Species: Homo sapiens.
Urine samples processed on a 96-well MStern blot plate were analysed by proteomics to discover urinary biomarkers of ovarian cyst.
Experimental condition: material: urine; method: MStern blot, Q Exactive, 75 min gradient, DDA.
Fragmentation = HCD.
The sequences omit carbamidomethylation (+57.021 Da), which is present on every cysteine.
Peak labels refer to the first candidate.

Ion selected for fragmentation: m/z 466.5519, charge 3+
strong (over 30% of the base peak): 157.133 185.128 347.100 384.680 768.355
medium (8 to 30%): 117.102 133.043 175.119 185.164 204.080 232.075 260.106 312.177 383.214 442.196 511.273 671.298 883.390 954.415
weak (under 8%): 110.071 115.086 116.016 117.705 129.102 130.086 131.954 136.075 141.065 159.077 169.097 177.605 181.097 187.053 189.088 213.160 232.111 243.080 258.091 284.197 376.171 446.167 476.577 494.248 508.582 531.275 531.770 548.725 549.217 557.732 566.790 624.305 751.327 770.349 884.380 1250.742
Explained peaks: 110.071 immonium H | 133.043 immonium C(cam) | 157.133 a(2) | 175.119 y(1) | 185.128 b(2) | 185.164 LV-CO internal | 204.080 CA-CO internal | 213.160 LV internal | 232.075 CA internal | 232.111 VC-CO internal | 258.091 PC internal | 260.106 VC internal | 284.197 b(3) | 312.177 y(2) | 347.100 CAD internal | 376.171 y(6)-NH3++ | 383.214 y(3) | 384.680 y(6)++ | 442.196 y(7)++ | 446.167 VCAD internal | 494.248 y(4)-NH3 | 511.273 y(4) | 548.725 y(9)-H2O++ | 549.217 y(9)-NH3++ | 557.732 y(9)++ | 671.298 y(5) | 751.327 y(6)-NH3 | 768.355 y(6) | 883.390 y(7) | 954.415 y(8)
First choice: ALVCADPCQAHR
Probability correct: 99%
Elemental formula: C56H92N20O18S2
Theoretical neutral mass: 1396.6340 Da
Precursor mass error: -0.1 ppm
Explained intensity: 84%
Backbone bonds with an ion: 10 of 11
Source protein: Uromodulin (UMOD, P07911)
Protein's organism: Homo sapiens